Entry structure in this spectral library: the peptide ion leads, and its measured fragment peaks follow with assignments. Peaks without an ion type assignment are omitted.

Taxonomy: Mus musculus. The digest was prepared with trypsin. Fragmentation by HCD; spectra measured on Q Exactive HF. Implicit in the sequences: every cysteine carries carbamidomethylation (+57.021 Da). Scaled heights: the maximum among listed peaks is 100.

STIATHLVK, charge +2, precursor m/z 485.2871
781.490  64 <y7>
724.400  6 <b7>
668.406  100 <y6>
650.397  17 <y6-H2O>
597.369  39 <y5>
496.320  23 <y4>
451.263  10 <internal THLV>
423.232  78 <internal IATH>
391.250  5 <y7(2+)>
359.262  16 <y3>
352.194  31 <internal THL>
310.150  46 <internal ATH>
292.140  5 <internal ATH-H2O>
284.159  37 <b3-H2O>
246.181  14 <y2>
189.086  68 <b2>
171.075  19 <b2-H2O>
161.091  66 <a2>
147.112  82 <y1>
130.086  39 <y1-NH3>
129.102  69 <y1-H2O>
Confidence: firm

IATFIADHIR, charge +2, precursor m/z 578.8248
1043.565  30 <y9>
972.520  63 <y8>
955.492  87 <y8-NH3>
871.476  46 <y7>
724.405  83 <y6>
707.375  5 <y6-NH3>
611.327  100 <y5>
540.287  18 <y4>
523.256  6 <y4-NH3>
478.251  40 <y8-NH3(2+)>
436.246  6 <y7(2+)>
435.232  7 <b8(2+)>
425.260  75 <y3>
415.234  6 <b4-H2O>
324.130  7 <internal ADH>
288.202  8 <y2>
286.175  22 <b3>
268.164  32 <b3-H2O>
251.150  4 <internal HI>
249.123  28 <internal TF>
223.155  7 <internal HI-CO>
221.127  47 <internal TF-CO>
185.128  59 <b2>
175.118  96 <y1>
173.092  17 <internal AT>
158.092  20 <y1-NH3>
157.133  64 <a2>
157.109  5 <y1-H2O>
145.097  5 <internal AT-CO>
120.080  87 <imm. F>
Confidence: firm

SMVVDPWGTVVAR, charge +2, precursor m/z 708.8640
1198.651  5 <y11>
1099.585  18 <y10>
1000.515  26 <y9>
885.489  100 <y8>
868.464  4 <y8-NH3>
867.477  2 <y8-H2O>
788.441  7 <y7>
602.359  14 <y6>
443.252  7 <y8(2+)>
417.213  2 <b4>
345.222  4 <y3>
318.146  33 <b3>
314.171  8 <internal VVD>
284.140  3 <internal PW>
256.141  2 <internal PW-CO>
219.079  80 <b2>
213.086  18 <internal DP>
201.122  3 <internal TV>
199.144  6 <internal VV>
191.084  40 <a2>
185.091  6 <internal DP-CO>
183.111  2 <internal TV-H2O>
175.118  15 <y1>
173.128  4 <internal TV-CO>
171.149  8 <internal VV-CO>
171.113  2 <internal VA>
159.091  7 <imm. W>
143.117  1 <internal VA-CO>
Confidence: firm